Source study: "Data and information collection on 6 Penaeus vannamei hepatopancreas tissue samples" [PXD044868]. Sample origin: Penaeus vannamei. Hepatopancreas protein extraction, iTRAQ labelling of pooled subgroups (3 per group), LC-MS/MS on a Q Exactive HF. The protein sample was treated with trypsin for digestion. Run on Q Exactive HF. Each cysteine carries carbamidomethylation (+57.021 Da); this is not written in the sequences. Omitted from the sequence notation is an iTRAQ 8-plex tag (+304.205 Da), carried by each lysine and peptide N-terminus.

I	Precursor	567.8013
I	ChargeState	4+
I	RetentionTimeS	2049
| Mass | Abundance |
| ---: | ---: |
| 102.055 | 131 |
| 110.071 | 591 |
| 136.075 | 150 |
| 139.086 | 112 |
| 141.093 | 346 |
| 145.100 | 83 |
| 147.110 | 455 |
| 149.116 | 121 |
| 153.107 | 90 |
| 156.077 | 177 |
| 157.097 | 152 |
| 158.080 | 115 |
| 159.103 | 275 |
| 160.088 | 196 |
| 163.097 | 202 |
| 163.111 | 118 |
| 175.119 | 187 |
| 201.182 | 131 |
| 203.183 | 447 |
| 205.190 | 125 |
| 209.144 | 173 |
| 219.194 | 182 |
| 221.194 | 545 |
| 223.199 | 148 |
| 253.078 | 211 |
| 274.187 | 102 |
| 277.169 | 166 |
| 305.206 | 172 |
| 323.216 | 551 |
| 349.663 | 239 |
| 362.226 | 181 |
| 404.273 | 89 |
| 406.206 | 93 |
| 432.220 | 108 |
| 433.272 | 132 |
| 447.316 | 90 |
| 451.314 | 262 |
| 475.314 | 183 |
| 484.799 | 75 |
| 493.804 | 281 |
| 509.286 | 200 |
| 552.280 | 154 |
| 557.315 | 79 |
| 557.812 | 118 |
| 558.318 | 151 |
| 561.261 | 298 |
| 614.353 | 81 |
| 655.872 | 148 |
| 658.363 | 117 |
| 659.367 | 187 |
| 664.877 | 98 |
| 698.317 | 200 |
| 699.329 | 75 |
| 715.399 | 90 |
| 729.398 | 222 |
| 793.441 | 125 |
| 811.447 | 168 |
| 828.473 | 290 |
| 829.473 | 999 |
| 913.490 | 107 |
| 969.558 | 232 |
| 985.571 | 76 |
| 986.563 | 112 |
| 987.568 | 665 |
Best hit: QIAERDPLTELHEQER 0.99
PTMs: only the fixed ones
Elemental formula: C89[13C]7H158N29[15N]O33
Calculated monoisotopic mass: 2267.1813 Da
Mass error: -2.3 ppm
Share of listed intensity explained: 23%
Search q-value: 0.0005
Fragment assignments: 102.055 = Imm-E | 110.071 = Imm-H | 175.119 = y1 | 349.663 = y5++ | 406.206 = y6++ | 432.220 = y3 | 433.272 = b1 | 509.286 = b6++ | 557.812 = b7++ | 558.318 = b7++ 13C | 561.261 = y4 | 614.353 = b8++ | 655.872 = b9-H2O++ | 664.877 = b9++ | 698.317 = y5 | 729.398 = b10++